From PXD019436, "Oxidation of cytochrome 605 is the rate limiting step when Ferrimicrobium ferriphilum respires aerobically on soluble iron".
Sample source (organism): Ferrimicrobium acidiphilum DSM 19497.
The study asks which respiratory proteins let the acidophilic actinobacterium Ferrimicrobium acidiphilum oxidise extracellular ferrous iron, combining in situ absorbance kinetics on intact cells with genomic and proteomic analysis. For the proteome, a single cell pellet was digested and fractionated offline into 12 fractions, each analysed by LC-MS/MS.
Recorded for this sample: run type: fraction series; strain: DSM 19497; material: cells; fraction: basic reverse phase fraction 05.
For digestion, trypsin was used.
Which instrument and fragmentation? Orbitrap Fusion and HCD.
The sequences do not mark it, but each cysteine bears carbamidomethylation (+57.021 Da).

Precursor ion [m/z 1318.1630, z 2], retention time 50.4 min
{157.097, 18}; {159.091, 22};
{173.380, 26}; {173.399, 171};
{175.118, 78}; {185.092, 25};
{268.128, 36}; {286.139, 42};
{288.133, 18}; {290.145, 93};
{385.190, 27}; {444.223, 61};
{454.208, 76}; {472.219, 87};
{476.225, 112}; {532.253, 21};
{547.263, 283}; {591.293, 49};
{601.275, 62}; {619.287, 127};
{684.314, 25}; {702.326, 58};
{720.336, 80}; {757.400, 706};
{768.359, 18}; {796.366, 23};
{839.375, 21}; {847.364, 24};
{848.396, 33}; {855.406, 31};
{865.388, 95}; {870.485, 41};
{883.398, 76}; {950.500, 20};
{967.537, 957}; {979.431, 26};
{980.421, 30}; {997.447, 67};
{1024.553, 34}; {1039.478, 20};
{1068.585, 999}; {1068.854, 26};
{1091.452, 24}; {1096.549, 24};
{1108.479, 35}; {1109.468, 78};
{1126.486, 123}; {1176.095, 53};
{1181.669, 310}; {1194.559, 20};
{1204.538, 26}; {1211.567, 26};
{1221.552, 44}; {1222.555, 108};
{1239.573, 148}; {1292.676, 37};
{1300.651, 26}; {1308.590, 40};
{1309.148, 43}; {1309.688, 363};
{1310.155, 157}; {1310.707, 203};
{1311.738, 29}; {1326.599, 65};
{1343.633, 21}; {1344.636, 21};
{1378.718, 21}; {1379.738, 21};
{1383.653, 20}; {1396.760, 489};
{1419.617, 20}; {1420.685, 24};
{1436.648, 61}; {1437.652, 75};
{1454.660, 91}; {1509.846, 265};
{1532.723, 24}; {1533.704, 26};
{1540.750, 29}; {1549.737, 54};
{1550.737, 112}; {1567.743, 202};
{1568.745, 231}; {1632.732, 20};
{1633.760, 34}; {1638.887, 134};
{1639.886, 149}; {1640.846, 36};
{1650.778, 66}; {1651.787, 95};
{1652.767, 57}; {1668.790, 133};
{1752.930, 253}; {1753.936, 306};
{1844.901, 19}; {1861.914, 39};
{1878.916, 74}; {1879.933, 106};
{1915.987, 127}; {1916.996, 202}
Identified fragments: y1 +R = 175.118, y2 +D = 290.145, y3 +W = 476.225, y4 +A = 547.263, y6 +PI = 757.400, y7 +L = 870.485, y8 +P = 967.537, y9 +T = 1068.585, y10 +I = 1181.669, y12 +SQ = 1396.760, y13 +L = 1509.846, y14 +E = 1638.887, y15 +N = 1752.930, y16 +Y = 1915.987, b2 +SP = 185.092, b3 +T = 286.139, b4 +W = 472.219, b5 +F = 619.287, b6 +T = 720.336, b7 +Y = 883.398, b8 +N = 997.447, b9 +E = 1126.486, b10 +L = 1239.573, b11 +S = 1326.599, b12 +Q = 1454.660, b13 +I = 1567.743, b14 +T = 1668.790, b16 +PL = 1878.916, y12-NH3 = 1379.738, b3-H2O = 268.128, b4-H2O = 454.208, b5-H2O = 601.275, b6-H2O = 702.326, b7-H2O = 865.388, b8-H2O = 979.431, b8-NH3 = 980.421, b9-H2O = 1108.479, b9-NH3 = 1109.468, b10-H2O = 1221.552, b11-H2O = 1308.590, b12-H2O = 1436.648, b13-H2O = 1549.737, b14-H2O = 1650.778, b16-NH3 = 1861.914, a2 = 157.097, a4 = 444.223, a5 = 591.293, a7 = 855.406, a10 = 1211.567, p-H2O++ = 1309.148, internal TW = 288.133, internal PTW = 385.190, internal PTWF = 532.253, internal PTWFTY = 796.366, W immonium = 159.091, b12-H2O isotope = 1437.652, b13 isotope = 1568.745, y14 isotope = 1639.886, b14-H2O isotope = 1651.787, y15 isotope = 1753.936, b16 isotope = 1879.933, y16 isotope = 1916.996
Peptide call: SPTWFTYNELSQITPLPIAWDR
Probability: 95%
Runners-up: nothing close
PTMs: none
Molecular formula: C124H179N29O35
Theoretical neutral mass: 2634.3118 Da
Precursor error: -0.1 ppm
Matched intensity: 81%
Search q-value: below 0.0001
Protein: Periplasmic oligopeptide-binding protein (oppA, A0A0D8FXN5)
Residues: 193-214
Organism: Ferrimicrobium acidiphilum
Neutral mass: 2634.311 Da
Specificity: one end was not made by the enzyme
Order taken from the database: S1-P2, P17-I18